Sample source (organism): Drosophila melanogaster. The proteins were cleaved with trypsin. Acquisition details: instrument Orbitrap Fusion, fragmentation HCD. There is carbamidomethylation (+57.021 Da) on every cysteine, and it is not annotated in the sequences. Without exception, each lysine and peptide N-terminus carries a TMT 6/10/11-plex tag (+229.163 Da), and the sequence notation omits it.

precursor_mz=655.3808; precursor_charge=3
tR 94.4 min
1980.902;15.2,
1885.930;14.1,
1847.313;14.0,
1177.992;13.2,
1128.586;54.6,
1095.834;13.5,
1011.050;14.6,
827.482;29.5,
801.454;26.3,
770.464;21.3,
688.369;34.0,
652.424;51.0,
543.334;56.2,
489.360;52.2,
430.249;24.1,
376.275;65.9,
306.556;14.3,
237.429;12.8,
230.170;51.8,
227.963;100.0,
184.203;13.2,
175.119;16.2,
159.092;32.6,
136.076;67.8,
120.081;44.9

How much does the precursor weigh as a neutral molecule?
1963.121 Da, i.e. (m/z − 1.00728) × 3.

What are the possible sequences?
AELLNGWDLAYLK (near certain)

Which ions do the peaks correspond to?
[(376.275, "y1"), (489.360, "y2"), (652.424, "y3"), (430.249, "b2"), (543.334, "b3"), (770.464, "b5"), (827.482, "b6"), (1128.586, "b8"), (136.076, "imm(Y)"), (159.092, "imm(W)"), (230.170, "intact tag")]

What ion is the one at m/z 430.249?
The peak at m/z 430.249 belongs to b2, i.e. the first 2 residues (AE), charge 1+.

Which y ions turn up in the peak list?
y1, y2 and y3.

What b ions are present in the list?
b2, b3, b5, b6 and b8.